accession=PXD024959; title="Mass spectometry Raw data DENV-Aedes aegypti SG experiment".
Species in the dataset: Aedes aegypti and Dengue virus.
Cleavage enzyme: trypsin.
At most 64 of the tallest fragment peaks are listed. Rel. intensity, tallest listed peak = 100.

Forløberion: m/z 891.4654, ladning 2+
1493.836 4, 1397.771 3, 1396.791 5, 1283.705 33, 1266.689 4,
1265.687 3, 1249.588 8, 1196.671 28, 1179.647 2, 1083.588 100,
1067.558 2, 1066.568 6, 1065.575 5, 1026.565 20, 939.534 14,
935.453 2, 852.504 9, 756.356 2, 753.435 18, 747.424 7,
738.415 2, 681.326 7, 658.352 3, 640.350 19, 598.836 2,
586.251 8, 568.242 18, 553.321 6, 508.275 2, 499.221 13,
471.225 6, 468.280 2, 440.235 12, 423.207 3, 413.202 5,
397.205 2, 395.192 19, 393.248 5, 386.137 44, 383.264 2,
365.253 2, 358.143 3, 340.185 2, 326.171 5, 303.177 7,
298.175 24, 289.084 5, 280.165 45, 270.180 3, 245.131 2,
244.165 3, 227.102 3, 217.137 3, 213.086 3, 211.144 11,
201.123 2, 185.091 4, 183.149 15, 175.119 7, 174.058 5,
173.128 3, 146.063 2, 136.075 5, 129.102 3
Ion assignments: 146.063: a1 | 173.128: internal-LS-28 | 174.058: b1 | 175.119: y1 | 183.149: internal-PL-28 | 185.091: internal-DP-28 | 201.123: internal-LS | 211.144: internal-PL | 213.086: internal-DP | 280.165: internal-PLS-18 | 289.084: b2 | 298.175: internal-PLS | 303.177: y2 | 326.171: internal-DPL | 358.143: a3 | 386.137: b3 | 413.202: internal-DPLS | 423.207: y3-17 | 440.235: y3 | 468.280: internal-PLSIG | 471.225: a4 | 499.221: b4 | 553.321: y4 | 568.242: b5-18 | 586.251: b5 | 598.836: y11(2+) | 640.350: y5 | 681.326: b6-18 | 738.415: y14-18(2+) | 747.424: y14(2+) | 753.435: y6 | 756.356: b7 | 852.504: y7 | 939.534: y8 | 1026.565: y9 | 1065.575: y10-18 | 1066.568: y10-17 | 1083.588: y10 | 1179.647: y11-17 | 1196.671: y11 | 1265.687: y12-18 | 1266.689: y12-18+i | 1283.705: y12 | 1396.791: y13 | 1493.836: y14
Ranked matches: {"[+42.0106]-MDPLSIGSSVLSLHQR": 0.99}
Error: +1.2 ppm; Bonds covered: 15 of 15; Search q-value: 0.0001; Protein match: Major facilitator superfamily (MFS) profile domain-containing protein (110676984, A0A6I8TKQ4); Position in protein: 1-16; Protein's organism: Aedes aegypti; Neutral mass: 1780.916 Da; Stretches of unproven order: none